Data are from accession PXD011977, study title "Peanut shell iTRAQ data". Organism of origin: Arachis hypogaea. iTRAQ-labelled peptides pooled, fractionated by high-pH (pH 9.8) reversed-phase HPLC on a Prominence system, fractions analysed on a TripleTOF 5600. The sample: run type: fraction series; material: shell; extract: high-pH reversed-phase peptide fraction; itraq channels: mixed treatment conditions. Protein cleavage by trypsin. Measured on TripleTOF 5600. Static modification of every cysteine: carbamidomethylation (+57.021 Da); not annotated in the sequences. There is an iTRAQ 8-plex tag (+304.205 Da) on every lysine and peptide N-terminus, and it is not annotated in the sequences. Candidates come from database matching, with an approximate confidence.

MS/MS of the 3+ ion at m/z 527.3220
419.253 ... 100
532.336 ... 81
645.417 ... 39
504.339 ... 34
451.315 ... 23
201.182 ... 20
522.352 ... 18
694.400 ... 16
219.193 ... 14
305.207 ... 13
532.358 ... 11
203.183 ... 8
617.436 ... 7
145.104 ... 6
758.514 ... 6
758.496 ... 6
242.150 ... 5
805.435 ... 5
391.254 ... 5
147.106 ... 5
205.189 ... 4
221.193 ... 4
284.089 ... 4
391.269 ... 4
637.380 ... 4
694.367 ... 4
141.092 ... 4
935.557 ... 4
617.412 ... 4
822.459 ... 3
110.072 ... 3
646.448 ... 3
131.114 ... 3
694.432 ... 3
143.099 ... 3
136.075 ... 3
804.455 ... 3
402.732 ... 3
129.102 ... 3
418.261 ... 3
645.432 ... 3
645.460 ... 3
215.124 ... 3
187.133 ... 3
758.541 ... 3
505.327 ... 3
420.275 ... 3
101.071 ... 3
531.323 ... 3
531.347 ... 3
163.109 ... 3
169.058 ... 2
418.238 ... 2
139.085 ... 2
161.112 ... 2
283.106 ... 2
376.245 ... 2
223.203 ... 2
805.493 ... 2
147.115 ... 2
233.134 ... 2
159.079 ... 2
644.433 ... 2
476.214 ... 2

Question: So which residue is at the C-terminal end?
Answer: Lysine, symbol K.

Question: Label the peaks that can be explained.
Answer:
451.32  y1
522.35  y2
637.38  y3
694.40  y4
822.46  y5
419.25  b1
532.34  b2
645.42  b3
758.50  b4
505.33  y2-17
804.46  y5-18
805.44  y5-17
402.73  y5-18^2+
391.25  a1
504.34  a2
242.15  internal-LQ
101.07  immonium Q

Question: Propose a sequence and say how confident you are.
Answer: NLILQGDAK - 99%

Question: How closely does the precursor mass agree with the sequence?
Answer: Against the calculated m/z of 527.3258, the error is -7.1 ppm.